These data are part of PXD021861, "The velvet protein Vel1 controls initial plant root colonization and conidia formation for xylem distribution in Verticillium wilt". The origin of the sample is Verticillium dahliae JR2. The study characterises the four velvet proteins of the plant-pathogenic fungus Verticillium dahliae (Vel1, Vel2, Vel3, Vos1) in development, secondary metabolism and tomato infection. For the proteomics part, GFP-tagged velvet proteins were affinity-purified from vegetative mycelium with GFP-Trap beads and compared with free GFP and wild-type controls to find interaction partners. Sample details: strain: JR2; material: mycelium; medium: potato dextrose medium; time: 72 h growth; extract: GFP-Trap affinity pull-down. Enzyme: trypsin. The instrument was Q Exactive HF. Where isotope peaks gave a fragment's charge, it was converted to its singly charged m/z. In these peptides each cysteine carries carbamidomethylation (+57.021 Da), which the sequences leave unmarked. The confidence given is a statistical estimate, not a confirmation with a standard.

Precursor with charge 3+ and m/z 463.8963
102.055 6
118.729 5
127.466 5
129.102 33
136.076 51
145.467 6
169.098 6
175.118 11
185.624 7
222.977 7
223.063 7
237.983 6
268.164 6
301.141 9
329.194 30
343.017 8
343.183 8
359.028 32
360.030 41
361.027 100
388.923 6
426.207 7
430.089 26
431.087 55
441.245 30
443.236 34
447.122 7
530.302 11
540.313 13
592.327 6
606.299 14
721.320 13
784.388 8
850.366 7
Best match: SGKPAVEDYNGPR
Conf.: 99%
Molecular formula: C59H92N18O21
Calculated monoisotopic mass: 1388.6684 Da
Mass error: -1.0 ppm
Bonds covered: 7 of 12
Species: Verticillium dahliae
Observed mass: 1388.667 Da
Order not fixed by the main ion series: S1-A5, G11-P12
Peak annotations: 175.118: y1 +R; 329.194: y3 +GP; 443.236: y4 +N; 606.299: y5 +Y; 721.320: y6 +D; 850.366: y7 +E; 441.245: b5; 540.313: b6 +V; 784.388: b8 +ED; 426.207: y4-NH3; 268.164: int(PAV); 102.055: imm(E); 136.076: imm(Y)